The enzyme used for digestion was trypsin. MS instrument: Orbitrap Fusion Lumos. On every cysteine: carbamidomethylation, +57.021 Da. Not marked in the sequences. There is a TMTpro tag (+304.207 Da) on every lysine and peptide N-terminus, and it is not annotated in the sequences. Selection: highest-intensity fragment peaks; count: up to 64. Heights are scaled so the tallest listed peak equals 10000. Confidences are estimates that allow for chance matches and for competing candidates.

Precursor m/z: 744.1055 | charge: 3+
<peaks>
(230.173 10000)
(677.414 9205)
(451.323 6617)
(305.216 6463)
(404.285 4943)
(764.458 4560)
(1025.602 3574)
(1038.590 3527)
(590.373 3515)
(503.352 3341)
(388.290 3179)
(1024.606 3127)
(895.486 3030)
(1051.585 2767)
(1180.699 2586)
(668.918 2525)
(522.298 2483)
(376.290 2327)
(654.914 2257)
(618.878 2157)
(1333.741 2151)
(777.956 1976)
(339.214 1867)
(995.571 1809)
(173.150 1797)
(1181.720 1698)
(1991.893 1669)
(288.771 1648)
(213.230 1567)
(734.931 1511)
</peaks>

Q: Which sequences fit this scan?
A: VVKEDGVMSPEK
Assignment confidence: high, 99%

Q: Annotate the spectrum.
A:
* 451.323 = y1
* 677.414 = y3
* 339.214 = y3^2
* 764.458 = y4
* 895.486 = y5
* 1051.585 = y7
* 404.285 = b1
* 503.352 = b2
* 590.373 = b5^2
* 618.878 = b6^2
* 376.290 = a1
* 305.216 = intact tag

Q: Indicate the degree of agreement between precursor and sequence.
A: m/z (calc) = 744.1026; error = +3.9 ppm.

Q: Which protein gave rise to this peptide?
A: Reticulon-4 (Rtn4, Q99P72), residues 336 to 347.

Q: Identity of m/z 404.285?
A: m/z 404.285: b1, the first residue (V), charge 1+.

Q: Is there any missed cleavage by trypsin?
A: The peptide has 1, after K3.